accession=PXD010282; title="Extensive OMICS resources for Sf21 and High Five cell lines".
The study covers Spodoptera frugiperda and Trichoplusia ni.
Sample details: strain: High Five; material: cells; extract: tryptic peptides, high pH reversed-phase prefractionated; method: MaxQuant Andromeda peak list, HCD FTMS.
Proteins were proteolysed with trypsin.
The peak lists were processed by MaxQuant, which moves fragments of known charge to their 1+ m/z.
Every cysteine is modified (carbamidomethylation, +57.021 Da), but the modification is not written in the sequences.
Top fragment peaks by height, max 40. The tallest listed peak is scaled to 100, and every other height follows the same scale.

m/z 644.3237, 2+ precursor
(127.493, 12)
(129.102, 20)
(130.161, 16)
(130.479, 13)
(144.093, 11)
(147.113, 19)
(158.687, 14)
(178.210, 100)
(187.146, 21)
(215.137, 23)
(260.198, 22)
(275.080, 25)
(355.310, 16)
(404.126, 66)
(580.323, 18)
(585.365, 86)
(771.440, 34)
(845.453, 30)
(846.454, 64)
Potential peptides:
  CNEIWPLDLK (confidence 0.60)
  CNEIWPIDLK (confidence 0.40)
These differ only by I and L, which have the same mass.
Labelled peaks for the first candidate:
y1-H2O: 129.102
y1: 147.113
y2: 260.198
b2: 275.080
b3: 404.126
y5: 585.365
y6: 771.440